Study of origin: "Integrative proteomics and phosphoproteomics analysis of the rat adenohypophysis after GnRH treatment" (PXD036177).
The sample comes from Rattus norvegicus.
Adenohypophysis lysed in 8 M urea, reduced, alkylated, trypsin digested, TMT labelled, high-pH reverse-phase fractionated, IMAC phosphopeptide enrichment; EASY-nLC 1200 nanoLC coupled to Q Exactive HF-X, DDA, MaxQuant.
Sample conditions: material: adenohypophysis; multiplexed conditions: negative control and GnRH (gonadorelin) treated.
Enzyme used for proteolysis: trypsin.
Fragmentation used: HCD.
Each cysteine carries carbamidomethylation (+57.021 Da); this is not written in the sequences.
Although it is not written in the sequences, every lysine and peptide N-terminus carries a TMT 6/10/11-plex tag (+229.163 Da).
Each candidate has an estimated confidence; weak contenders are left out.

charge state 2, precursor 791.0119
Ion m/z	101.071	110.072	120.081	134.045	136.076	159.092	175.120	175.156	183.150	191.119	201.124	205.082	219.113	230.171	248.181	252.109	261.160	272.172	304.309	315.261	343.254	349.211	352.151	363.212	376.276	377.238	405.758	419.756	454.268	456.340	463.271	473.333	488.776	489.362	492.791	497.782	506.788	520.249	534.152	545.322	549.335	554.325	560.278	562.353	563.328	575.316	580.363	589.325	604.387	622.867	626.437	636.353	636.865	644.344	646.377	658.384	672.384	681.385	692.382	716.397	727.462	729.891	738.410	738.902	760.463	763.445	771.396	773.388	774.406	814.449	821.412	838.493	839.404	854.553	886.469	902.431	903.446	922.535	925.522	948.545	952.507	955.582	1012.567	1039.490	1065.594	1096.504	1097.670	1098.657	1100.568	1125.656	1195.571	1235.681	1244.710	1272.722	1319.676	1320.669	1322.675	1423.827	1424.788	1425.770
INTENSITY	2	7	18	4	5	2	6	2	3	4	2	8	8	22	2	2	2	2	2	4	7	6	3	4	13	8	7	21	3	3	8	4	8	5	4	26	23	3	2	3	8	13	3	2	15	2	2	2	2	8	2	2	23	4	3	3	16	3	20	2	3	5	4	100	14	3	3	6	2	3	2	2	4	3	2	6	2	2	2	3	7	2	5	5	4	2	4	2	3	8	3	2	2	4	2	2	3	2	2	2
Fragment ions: 376.276 = y1, 489.362 = y2, 727.462 = y4, 955.582 = y6, 343.254 = b1, 456.340 = b2, 626.437 = b4, 854.553 = b6, 315.261 = a1, 110.072 = imm(H), 230.171 = cleaved tag
Interpretation: ILGLLDTHLK
Conf.: 90%
Chemical formula: C68[13C]8H131N15[15N]2O18
Precursor error: +1.6 ppm
Backbone bonds with an ion: 6 of 9
Order not shown by the fragments: G3-L4, L5-D6, T7-H8